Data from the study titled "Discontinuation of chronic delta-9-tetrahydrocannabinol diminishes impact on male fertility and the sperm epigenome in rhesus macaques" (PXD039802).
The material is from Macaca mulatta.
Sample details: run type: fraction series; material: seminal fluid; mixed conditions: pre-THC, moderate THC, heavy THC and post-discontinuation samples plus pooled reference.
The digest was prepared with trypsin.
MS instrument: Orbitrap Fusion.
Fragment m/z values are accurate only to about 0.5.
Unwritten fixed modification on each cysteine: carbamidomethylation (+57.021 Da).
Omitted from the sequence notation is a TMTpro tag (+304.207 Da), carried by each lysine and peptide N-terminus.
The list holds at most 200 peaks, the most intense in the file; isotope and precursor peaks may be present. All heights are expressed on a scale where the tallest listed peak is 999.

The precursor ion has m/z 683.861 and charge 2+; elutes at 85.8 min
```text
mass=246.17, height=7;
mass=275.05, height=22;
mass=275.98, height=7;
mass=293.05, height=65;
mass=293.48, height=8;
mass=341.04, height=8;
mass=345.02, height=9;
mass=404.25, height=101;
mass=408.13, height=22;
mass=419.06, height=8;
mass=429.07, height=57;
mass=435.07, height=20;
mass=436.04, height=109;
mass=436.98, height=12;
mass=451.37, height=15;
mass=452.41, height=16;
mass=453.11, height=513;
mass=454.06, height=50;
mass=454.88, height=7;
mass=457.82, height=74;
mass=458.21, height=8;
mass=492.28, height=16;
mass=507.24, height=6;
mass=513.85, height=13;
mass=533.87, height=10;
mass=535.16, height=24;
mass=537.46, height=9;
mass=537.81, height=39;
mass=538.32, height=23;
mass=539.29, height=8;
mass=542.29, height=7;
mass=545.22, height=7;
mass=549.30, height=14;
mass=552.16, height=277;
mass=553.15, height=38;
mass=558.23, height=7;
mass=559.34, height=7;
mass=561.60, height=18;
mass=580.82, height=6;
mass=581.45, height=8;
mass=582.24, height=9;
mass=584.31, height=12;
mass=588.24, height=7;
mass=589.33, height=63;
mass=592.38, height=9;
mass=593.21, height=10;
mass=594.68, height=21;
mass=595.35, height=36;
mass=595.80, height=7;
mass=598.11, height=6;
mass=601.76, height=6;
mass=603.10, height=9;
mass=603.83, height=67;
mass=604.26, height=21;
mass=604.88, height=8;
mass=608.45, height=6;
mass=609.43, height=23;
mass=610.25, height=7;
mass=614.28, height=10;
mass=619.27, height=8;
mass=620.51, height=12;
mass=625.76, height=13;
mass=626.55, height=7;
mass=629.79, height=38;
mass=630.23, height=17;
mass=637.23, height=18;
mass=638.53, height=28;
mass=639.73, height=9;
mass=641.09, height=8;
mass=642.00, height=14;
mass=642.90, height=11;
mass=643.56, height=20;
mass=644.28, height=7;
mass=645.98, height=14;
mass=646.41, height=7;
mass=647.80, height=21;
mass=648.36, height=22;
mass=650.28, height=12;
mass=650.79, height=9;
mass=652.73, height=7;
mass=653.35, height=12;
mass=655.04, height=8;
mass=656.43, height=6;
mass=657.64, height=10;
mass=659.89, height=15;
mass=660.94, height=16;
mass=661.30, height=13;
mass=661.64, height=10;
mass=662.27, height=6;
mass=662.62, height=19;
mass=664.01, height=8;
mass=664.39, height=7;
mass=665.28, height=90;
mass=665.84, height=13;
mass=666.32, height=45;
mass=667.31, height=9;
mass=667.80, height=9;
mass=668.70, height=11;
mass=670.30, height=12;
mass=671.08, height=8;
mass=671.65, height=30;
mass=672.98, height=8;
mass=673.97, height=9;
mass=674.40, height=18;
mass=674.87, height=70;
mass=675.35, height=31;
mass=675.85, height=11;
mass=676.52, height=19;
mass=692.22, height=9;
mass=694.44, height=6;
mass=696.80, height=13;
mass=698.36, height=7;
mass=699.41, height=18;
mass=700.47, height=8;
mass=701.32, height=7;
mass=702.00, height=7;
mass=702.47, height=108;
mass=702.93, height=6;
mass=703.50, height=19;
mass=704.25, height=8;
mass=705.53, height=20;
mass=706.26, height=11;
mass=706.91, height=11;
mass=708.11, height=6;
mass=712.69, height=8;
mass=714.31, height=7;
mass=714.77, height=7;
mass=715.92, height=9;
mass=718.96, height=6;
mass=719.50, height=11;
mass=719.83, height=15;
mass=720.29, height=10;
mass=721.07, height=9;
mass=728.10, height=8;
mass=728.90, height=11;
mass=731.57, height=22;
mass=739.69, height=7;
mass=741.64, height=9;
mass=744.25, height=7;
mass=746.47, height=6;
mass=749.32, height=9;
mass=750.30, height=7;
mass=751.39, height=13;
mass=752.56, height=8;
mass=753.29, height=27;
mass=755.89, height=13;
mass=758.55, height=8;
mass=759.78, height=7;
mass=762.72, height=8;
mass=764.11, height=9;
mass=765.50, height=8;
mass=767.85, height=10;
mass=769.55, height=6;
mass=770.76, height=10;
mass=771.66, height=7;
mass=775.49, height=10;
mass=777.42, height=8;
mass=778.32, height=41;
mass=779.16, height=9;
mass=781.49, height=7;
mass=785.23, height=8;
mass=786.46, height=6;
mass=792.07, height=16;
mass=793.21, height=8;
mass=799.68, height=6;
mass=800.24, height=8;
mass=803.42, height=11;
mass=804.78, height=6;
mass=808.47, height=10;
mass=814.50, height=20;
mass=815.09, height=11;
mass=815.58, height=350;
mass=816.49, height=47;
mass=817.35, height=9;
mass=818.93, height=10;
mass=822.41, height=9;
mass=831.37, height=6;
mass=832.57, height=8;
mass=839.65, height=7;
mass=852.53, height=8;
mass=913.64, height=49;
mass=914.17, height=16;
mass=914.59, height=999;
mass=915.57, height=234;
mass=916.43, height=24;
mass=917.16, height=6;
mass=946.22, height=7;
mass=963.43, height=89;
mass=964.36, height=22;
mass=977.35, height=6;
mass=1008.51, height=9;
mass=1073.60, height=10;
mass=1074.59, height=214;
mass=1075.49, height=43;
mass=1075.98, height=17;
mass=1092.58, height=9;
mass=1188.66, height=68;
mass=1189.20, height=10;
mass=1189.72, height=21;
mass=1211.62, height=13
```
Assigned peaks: 914.59 = b6, 453.11 = y3, 815.58 = b5, 552.16 = y4, 915.57 = b6 isotope, 1074.59 = b7, 436.04 = y3-17, 702.47 = b4, 404.25 = b1, 665.28 = y5, 963.43 = y8, 674.87 = precursor-18(2+), 1188.66 = b8, 293.05 = y2, 589.33 = b3, 454.06 = y3 isotope, 816.49 = b5 isotope, 1075.49 = b7 isotope, 778.32 = y6, 553.15 = y4 isotope, 535.16 = y4-17, 275.05 = y2-18, 964.36 = y8 isotope, 436.98 = y3-17 isotope, 779.16 = y6 isotope
Best candidate: VGQLLVCNC (99%)
Monoisotopic mass: 1365.7069 Da; Explained intensity: 62%; Cleavages seen: 7 of 8; Measured neutral mass: 1365.707 Da; Cleavage: one end was not made by the enzyme; Order not shown by the fragments: G2-Q3